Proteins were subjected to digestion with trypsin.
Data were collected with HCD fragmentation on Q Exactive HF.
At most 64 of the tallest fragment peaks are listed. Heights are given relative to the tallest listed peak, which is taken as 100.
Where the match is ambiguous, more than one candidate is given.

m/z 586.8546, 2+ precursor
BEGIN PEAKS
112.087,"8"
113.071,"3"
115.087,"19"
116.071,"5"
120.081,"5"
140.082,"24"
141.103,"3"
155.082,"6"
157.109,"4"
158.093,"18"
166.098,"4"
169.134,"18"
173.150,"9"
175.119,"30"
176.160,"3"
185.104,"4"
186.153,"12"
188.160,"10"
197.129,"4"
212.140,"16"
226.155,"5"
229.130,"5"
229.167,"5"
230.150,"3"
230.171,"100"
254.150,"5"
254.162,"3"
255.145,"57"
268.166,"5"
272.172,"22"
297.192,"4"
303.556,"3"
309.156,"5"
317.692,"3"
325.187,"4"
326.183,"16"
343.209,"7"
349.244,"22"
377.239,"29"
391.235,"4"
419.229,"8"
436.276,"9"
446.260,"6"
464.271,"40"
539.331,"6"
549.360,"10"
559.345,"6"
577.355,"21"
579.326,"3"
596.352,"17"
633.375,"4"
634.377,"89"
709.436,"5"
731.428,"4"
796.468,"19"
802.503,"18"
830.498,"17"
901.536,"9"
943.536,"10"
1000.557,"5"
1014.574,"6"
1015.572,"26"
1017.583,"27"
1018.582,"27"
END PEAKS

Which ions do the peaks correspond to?
y(1) +R = 175.119, y(2) +P = 272.172, y(3) +A = 343.209, y(5) +PV = 539.331, y(6) +G = 596.352, y(7) +L = 709.436, y(8) +S = 796.468, b(1) +[+229.1629]-F = 377.239, b(2) +S = 464.271, b(3) +L = 577.355, b(4) +G = 634.377, b(5) +P = 731.428, b(6) +V = 830.498, b(7) +A = 901.536, y(1)-18 = 157.109, y(1)-17 = 158.093, y(2)-18 = 254.162, y(2)-17 = 255.145, y(3)-17 = 326.183, y(6)-17 = 579.326, b(2)-18 = 446.260, b(3)-18 = 559.345, a(1) = 349.244, a(2) = 436.276, a(3) = 549.360, a(6) = 802.503, int(GP) = 155.082, int(PV-28) = 169.134, int(PV) = 197.129, int(GPV) = 254.150, int(LGP) = 268.166, int(GPVA) = 325.187, Imm-R-17 = 112.087, Imm-F = 120.081, cleaved tag = 230.171

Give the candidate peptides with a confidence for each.
[+229.1629]-FSLGPVAPR (very high, 99%)

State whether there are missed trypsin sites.
No.

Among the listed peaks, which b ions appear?
b1, b2, b3, b4, b5, b6 and b7.

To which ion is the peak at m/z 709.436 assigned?
mz=709.436; ion=y(7); description=the last 7 residues (LGPVAPR), charge 1+